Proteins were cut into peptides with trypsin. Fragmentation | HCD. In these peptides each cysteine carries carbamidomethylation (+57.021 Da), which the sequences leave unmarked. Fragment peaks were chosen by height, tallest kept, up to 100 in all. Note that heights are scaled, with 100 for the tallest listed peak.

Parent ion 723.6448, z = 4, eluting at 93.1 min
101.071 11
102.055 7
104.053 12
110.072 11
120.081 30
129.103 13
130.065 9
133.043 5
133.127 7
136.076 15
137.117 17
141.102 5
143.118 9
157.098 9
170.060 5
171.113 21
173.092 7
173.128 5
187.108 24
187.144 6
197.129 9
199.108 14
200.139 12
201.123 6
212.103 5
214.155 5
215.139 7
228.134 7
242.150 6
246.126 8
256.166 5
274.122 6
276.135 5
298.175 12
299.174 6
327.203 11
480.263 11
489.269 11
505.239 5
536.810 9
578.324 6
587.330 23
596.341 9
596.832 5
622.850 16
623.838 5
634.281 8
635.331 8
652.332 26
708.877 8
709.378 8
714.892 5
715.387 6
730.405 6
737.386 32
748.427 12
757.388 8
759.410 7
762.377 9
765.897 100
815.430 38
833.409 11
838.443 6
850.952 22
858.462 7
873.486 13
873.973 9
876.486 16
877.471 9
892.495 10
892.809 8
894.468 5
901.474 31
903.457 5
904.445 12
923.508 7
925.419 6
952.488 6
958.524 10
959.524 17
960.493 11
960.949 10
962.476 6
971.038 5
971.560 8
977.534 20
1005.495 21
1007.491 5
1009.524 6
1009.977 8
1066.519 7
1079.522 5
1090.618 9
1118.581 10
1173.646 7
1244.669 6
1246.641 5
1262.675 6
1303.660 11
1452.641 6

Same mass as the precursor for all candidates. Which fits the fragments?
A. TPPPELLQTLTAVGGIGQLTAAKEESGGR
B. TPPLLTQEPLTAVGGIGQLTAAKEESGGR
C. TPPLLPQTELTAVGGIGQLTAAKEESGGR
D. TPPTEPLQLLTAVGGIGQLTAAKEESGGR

TPPPELLQTLTAVGGIGQLTAAKEESGGR, option A. Compare the matched b and y ions: 23 for A, 20 for B, 20 for C and 20 for D.

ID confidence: 99%
Fragment assignments: 101.071 [imm(Q)]; 102.055 [imm(E)]; 129.103 [internal VG-CO]; 157.098 [internal VG]; 171.113 [a2]; 173.092 [internal TA]; 187.144 [internal TL-CO]; 197.129 [internal TL-H2O]; 199.108 [b2]; 200.139 [internal AK]; 214.155 [internal LQ-CO]; 215.139 [internal TL]; 228.134 [internal AVG]; 242.150 [internal LQ]; 299.174 [internal IGQ]; 327.203 [internal VGGI]; 505.239 [y5]; 634.281 [y6]; 635.331 [b6]; 652.332 [y13^2]; 708.877 [y14^2]; 709.378 [y14^2 isotope]; 715.387 [y22^3]; 730.405 [b7-H2O]; 737.386 [y15^2]; 748.427 [b7]; 757.388 [y16-NH3^2]; 762.377 [y7]; 765.897 [y16^2]; 815.430 [y17^2]; 833.409 [y8]; 850.952 [y18^2]; 858.462 [b8-H2O]; 876.486 [b8]; 901.474 [y19^2]; 904.445 [y9]; 959.524 [b9-H2O]; 960.493 [b9-NH3]; 977.534 [b9]; 1005.495 [y10]; 1090.618 [b10]; 1118.581 [y11]; 1173.646 [b11-H2O]; 1246.641 [y12]; 1303.660 [y13]